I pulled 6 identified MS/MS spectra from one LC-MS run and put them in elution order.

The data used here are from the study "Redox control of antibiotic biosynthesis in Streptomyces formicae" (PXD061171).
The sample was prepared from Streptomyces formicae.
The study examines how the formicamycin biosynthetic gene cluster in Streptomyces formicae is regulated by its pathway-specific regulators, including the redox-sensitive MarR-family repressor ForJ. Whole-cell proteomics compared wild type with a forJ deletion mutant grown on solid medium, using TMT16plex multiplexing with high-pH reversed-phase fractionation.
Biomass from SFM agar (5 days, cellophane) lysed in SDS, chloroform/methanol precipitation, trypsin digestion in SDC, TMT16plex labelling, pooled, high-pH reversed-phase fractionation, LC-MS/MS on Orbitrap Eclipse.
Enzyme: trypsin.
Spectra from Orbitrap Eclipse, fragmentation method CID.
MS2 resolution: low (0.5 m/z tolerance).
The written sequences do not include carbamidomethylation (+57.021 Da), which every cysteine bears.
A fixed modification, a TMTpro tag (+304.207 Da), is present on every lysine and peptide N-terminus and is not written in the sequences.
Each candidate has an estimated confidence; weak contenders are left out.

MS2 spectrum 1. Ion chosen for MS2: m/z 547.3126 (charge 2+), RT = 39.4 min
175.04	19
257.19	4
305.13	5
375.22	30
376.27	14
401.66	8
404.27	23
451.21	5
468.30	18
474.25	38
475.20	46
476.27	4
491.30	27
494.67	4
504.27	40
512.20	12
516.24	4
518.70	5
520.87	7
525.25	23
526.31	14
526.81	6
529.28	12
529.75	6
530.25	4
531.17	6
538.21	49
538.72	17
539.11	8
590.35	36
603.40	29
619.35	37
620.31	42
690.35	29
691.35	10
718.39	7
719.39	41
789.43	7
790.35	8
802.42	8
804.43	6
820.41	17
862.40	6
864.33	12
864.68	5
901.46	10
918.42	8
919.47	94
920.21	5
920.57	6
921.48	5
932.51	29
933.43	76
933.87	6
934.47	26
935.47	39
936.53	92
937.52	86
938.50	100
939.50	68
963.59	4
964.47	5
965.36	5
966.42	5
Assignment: VGEETVR
Conf.: 0.95
Calculated mass: 1092.6100 Da | Precursor error: +0.6 ppm
Ion assignments:
y(1)	175.04
y(2)-NH3	257.19
y(3)	375.22
b(1)	404.27
y(4)	504.27
precursor-H2O++	538.21
b(3)	590.35
y(6)	690.35
y(6) isotope	691.35
b(4)	719.39
b(5)-H2O	802.42
b(5)	820.41
b(6)-H2O	901.46
b(6)	919.47

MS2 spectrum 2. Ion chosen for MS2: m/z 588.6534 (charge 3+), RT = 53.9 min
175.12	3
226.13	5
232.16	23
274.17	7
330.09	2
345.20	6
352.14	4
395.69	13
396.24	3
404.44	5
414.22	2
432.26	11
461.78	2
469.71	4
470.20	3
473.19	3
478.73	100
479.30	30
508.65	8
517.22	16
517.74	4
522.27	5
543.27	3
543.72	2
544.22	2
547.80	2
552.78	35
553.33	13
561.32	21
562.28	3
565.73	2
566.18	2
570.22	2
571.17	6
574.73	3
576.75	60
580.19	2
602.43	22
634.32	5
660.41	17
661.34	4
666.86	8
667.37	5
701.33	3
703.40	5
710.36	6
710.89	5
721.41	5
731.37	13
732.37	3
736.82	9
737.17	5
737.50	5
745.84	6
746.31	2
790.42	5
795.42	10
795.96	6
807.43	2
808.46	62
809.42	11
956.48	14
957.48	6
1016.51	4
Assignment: VTESSPQAVESAVR
Conf.: 0.99
Calculated mass: 1762.9386 Da | Precursor error: -0.1 ppm
Ion assignments:
y(1)	175.12
y(2)	274.17
y(3)	345.20
y(4)	432.26
y(9)++	478.73
b(7)++	517.22
y(10)++	522.27
y(5)-H2O	543.27
b(8)++	552.78
y(5)	561.32
y(5) isotope	562.28
y(11)++	565.73
b(9)++	602.43
b(3)	634.32
y(6)	660.41
y(6) isotope	661.34
b(10)++	666.86
b(4)-H2O	703.40
b(11)++	710.36
b(4)	721.41
y(7)	731.37
y(7) isotope	732.37
b(12)-H2O++	736.82
b(12)++	745.84
b(5)-H2O	790.42
b(13)++	795.42
b(5)	808.46
b(5) isotope	809.42
y(9)	956.48
y(9) isotope	957.48
b(7)-NH3	1016.51

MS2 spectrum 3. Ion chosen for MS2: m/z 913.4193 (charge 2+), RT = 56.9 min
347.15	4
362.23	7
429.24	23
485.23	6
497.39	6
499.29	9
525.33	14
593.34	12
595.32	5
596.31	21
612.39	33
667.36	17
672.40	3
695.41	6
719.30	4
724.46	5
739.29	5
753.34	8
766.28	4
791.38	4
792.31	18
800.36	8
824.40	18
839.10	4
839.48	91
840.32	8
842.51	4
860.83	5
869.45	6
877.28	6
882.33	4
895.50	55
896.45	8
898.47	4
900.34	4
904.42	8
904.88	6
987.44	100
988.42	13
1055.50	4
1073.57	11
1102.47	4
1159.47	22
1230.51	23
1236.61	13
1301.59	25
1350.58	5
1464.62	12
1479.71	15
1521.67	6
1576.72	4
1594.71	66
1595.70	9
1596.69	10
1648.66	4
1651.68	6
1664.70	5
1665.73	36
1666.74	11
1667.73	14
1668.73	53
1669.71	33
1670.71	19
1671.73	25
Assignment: GYAAGDSFYNEDGR
Conf.: 0.99
Calculated mass: 1824.8239 Da | Precursor error: +0.1 ppm
Ion assignments:
y(3)	347.15
b(1)	362.23
y(8)-H2O++	485.23
a(2)	497.39
b(2)	525.33
b(3)	596.31
b(4)	667.36
b(5)	724.46
y(6)	753.34
b(6)	839.48
b(6) isotope	840.32
y(7)-H2O	882.33
a(7)	898.47
y(7)	900.34
precursor-H2O++	904.42
y(8)	987.44
y(8) isotope	988.42
b(8)-H2O	1055.50
b(8)	1073.57
y(9)	1102.47
y(10)	1159.47
y(11)	1230.51
b(9)	1236.61
y(12)	1301.59
b(10)	1350.58
y(13)	1464.62
b(11)	1479.71
b(12)-H2O	1576.72
b(12)	1594.71
b(12) isotope	1595.70
b(13)	1651.68

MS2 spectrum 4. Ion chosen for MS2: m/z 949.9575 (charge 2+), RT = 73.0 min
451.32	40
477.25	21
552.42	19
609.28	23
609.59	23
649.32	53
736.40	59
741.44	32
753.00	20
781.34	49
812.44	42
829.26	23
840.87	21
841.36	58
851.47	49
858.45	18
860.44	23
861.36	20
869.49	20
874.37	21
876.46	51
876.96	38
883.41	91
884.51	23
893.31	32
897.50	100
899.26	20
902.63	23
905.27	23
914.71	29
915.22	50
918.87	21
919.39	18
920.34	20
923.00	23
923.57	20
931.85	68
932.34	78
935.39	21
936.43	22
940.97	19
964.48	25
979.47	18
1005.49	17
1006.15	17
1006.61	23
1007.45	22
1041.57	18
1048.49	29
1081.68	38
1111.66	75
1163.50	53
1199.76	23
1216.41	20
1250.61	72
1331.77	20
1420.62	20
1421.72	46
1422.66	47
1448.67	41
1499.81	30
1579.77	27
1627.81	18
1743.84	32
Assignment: GDGDAGVGDDIGDYLR
Conf.: 0.90
Calculated mass: 1897.8978 Da | Precursor error: +1.4 ppm
Ion assignments:
y(3)	451.32
b(2)	477.25
b(4)	649.32
y(6)	736.40
y(7)	851.47
b(7)-H2O	858.45
b(7)	876.46
precursor-H2O++	940.97
y(9)-H2O	1005.49
b(9)	1048.49
b(10)	1163.50
y(12)	1250.61
a(13)	1420.62
y(14)	1422.66
b(13)	1448.67

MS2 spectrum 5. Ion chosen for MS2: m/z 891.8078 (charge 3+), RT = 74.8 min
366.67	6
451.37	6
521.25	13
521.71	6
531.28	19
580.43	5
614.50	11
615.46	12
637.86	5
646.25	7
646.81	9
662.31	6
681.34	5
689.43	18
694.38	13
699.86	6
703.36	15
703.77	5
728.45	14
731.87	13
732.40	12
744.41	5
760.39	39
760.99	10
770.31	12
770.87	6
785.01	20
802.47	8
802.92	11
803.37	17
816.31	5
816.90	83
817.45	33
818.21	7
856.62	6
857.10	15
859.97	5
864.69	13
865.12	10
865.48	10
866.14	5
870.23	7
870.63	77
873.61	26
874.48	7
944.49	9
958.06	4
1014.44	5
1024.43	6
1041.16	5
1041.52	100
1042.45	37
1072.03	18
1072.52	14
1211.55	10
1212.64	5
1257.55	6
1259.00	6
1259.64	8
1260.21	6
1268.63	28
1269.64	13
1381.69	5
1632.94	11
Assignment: RGVDIVNM[Oxidation]SIGGLPALNDGNNAR
Conf.: 0.99
Calculated mass: 2672.3989 Da | Precursor error: +1.0 ppm
Ion assignments:
b(4)++	366.67
y(10)++	521.25
y(5)	531.28
y(6)	646.25
b(9)++	646.81
b(10)++	703.36
b(11)++	731.87
b(4)	732.40
y(7)	760.39
b(13)++	816.90
y(8)	873.61
y(8) isotope	874.48
y(9)	944.49
b(17)++	1014.44
y(10)-NH3	1024.43
y(10)	1041.52
y(10) isotope	1042.45
b(18)++	1072.03
y(12)	1211.55
y(12) isotope	1212.64
y(13)	1268.63
y(13) isotope	1269.64
y(14)	1381.69
b(13)	1632.94

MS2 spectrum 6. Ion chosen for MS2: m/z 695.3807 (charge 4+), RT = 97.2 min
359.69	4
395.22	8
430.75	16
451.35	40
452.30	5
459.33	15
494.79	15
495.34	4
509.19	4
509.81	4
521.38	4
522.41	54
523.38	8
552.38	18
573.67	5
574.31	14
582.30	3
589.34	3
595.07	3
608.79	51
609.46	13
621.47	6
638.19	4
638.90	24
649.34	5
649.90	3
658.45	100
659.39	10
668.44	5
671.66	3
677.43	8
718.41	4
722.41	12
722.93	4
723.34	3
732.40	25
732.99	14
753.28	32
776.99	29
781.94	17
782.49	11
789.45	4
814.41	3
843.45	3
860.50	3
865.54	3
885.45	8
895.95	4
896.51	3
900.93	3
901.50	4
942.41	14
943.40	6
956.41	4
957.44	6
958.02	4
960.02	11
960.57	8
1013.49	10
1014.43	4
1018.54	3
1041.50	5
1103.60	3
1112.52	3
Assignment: AAAAEAAGADIVGADELIDEVAK
Conf.: 0.99
Calculated mass: 2777.4944 Da | Precursor error: -0.3 ppm
Ion assignments:
b(6)++	395.22
b(7)++	430.75
y(1)	451.35
y(1) isotope	452.30
b(8)++	459.33
b(9)++	494.79
y(2)	522.41
y(2) isotope	523.38
b(10)++	552.38
b(4)	589.34
b(11)++	608.79
y(3)	621.47
b(12)++	658.45
b(5)	718.41
b(14)++	722.41
y(11)++ or y(4)-H2O	732.40
y(12)++	781.94
b(6)	789.45
b(7)	860.50
y(5)	865.54
y(14)++	895.95
y(16)++	960.02
b(10)	1103.60